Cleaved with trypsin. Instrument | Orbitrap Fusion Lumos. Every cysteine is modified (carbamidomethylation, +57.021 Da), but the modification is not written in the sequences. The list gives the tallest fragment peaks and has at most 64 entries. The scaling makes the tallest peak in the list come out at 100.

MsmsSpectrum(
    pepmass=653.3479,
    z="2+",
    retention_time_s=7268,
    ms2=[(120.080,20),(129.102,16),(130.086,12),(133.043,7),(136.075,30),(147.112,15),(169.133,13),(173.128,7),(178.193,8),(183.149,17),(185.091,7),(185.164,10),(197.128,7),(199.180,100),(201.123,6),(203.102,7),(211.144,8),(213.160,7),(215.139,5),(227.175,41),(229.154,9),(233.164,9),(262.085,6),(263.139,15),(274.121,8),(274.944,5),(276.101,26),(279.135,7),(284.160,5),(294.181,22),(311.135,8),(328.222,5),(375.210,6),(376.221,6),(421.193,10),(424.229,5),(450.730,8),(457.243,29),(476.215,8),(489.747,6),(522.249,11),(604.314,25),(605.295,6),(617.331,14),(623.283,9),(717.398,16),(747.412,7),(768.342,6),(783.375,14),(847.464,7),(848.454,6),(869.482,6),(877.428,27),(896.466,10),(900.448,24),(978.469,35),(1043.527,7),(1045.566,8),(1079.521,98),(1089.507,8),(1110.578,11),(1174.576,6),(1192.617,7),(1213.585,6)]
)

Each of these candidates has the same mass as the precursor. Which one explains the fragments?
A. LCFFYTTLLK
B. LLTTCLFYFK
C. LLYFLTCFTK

Answer: B (LLTTCLFYFK). In terms of matched b and y ions, the counts are 4 for A, 12 for B and 4 for C.

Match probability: 0.99
Peak labels: 120.080: Imm-F, 129.102: y1-H2O, 130.086: y1-NH3, 133.043: Imm-C(cam), 136.075: Imm-Y, 147.112: y1, 185.091: internal TT-H2O, 197.128: internal LT-H2O, 199.180: a2, 203.102: internal TT, 215.139: internal LT, 227.175: b2, 262.085: internal TC, 274.121: internal CL, 294.181: y2, 328.222: b3, 421.193: internal CLF, 457.243: y3, 476.215: internal LTTC, 489.747: y7^2, 604.314: y4, 717.398: y5, 877.428: y6, 978.469: y7, 1079.521: y8, 1192.617: y9